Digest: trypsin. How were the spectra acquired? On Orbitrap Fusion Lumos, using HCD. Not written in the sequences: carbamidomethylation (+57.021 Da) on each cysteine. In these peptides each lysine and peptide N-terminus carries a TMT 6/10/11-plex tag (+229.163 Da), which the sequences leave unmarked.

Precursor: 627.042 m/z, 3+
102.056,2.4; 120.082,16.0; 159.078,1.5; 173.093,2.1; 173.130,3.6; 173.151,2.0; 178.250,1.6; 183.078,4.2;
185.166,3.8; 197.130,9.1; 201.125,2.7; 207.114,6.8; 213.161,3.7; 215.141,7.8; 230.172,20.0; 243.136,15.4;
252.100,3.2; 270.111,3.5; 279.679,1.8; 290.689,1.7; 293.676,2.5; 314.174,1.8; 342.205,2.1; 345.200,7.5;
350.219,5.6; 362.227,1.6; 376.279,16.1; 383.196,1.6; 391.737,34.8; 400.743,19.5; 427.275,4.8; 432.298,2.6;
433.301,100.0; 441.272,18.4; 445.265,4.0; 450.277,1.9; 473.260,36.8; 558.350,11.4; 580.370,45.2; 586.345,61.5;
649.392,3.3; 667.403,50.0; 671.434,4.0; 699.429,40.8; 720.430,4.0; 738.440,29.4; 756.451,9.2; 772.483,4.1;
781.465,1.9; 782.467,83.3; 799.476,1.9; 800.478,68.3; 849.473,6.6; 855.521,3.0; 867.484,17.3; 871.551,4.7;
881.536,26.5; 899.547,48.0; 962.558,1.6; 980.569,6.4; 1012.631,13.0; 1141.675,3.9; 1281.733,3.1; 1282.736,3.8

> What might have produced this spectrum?
DQILTVLEASFGK
Conf.: confident

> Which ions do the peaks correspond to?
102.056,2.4 imm(E); 120.082,16.0 imm(F); 159.078,1.5 internal AS; 173.093,2.1 ?; 173.130,3.6 internal TV-CO; 173.151,2.0 ?; 178.250,1.6 ?; 183.078,4.2 ?;
185.166,3.8 internal VL-CO; 197.130,9.1 internal LT-H2O; 201.125,2.7 internal TV; 207.114,6.8 ?; 213.161,3.7 internal VL; 215.141,7.8 internal LT; 230.172,20.0 cleaved tag; 243.136,15.4 internal LE;
252.100,3.2 ?; 270.111,3.5 ?; 279.679,1.8 ?; 290.689,1.7 y3 2+; 293.676,2.5 ?; 314.174,1.8 internal LEA; 342.205,2.1 internal VLE; 345.200,7.5 b1;
350.219,5.6 ?; 362.227,1.6 ?; 376.279,16.1 y1; 383.196,1.6 ?; 391.737,34.8 ?; 400.743,19.5 ?; 427.275,4.8 ?; 432.298,2.6 ?;
433.301,100.0 y2; 441.272,18.4 ?; 445.265,4.0 a2; 450.277,1.9 ?; 473.260,36.8 b2; 558.350,11.4 a3; 580.370,45.2 y3; 586.345,61.5 b3;
649.392,3.3 y4-H2O; 667.403,50.0 y4; 671.434,4.0 a4; 699.429,40.8 b4; 720.430,4.0 y5-H2O; 738.440,29.4 y5; 756.451,9.2 ?; 772.483,4.1 a5;
781.465,1.9 ?; 782.467,83.3 b5-H2O; 799.476,1.9 ?; 800.478,68.3 b5; 849.473,6.6 y6-H2O; 855.521,3.0 ?; 867.484,17.3 y6; 871.551,4.7 a6;
881.536,26.5 b6-H2O; 899.547,48.0 b6; 962.558,1.6 y7-H2O; 980.569,6.4 y7; 1012.631,13.0 b7; 1141.675,3.9 b8; 1281.733,3.1 b10-H2O; 1282.736,3.8 b10-H2O iso1